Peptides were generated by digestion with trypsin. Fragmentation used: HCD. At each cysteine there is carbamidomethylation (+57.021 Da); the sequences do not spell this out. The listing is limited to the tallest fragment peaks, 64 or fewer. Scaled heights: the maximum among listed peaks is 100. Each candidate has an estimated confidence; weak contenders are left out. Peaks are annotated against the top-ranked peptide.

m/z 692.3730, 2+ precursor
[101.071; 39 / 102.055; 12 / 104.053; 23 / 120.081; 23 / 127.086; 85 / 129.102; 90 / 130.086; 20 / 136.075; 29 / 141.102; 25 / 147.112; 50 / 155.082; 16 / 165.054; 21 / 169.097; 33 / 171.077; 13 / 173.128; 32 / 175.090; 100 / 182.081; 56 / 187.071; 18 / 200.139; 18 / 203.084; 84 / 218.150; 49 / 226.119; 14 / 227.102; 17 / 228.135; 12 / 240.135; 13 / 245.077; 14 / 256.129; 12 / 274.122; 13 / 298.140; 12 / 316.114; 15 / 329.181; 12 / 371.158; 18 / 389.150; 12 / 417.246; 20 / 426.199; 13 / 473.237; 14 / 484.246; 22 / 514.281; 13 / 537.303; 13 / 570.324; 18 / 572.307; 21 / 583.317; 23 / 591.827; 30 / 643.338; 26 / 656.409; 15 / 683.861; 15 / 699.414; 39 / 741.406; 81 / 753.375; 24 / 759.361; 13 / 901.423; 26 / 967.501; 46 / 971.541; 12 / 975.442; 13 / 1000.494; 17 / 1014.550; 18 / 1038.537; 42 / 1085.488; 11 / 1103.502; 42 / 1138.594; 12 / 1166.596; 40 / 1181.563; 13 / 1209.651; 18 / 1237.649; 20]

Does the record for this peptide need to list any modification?
Yes, the peptide carries acetylation on the N-terminus.

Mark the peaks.
- 147.112: y(1) +K
- 218.150: y(2) +A
- 417.246: y(4) +AQ
- 643.338: y(6) +PE
- 570.324: y(10)++
- 514.281: b(4)
- 741.406: b(6) +VQ
- 967.501: b(8) +PE
- 1038.537: b(9) +A
- 1166.596: b(10) +Q
- 129.102: y(1)-H2O
- 130.086: y(1)-NH3
- 200.139: y(2)-H2O
- 329.181: y(3)-NH3
- 1138.594: a(10)
- 683.861: parent-NH3++
- 298.140: int. PEA
- 426.199: int. QPEA
- 101.071: Imm-Q
- 102.055: Imm-E
- 104.053: Imm-M

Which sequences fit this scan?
{"[Acetyl]-AMLRVQPEAQAK": 0.99}

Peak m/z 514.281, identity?
That's b(4) at m/z 514.281, in other words the first 4 residues (AMLR), charge 1+.

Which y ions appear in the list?
y1, y2, y4, y6 and y10.

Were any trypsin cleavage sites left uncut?
missed=1; after R4.

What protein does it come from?
Proteasome activator complex subunit 1 (PSME1, Q06323), residues 2 to 13.